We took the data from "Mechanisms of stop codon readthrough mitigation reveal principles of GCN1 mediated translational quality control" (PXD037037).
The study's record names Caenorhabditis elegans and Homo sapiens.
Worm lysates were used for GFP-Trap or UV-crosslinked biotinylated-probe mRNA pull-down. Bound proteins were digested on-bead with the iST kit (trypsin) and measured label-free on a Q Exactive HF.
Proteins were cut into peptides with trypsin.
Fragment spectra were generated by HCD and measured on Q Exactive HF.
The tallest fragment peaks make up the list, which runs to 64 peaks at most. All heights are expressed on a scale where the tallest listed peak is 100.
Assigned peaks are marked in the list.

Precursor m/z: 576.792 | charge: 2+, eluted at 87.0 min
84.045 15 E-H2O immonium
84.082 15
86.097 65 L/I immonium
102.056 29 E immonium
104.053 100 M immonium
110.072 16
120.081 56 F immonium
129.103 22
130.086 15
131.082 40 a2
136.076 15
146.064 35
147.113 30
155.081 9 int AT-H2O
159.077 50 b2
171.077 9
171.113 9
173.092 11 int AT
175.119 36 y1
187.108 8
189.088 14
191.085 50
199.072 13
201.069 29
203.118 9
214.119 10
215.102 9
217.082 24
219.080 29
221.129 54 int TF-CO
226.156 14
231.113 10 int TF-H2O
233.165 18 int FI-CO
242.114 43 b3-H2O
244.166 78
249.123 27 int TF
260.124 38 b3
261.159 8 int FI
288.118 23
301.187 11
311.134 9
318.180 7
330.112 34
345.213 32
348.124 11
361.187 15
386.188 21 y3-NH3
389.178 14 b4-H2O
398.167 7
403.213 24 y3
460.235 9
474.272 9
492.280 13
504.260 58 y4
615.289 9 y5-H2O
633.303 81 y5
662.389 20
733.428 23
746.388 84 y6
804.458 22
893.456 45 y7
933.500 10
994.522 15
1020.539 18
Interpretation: SATFIETPMR
Certainty: very strong, 99%
Modified residues: none | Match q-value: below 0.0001 | Species: Caenorhabditis elegans | Precursor neutral mass: 1151.569 Da | Residues the ladder does not order: S1-A2, P8-M9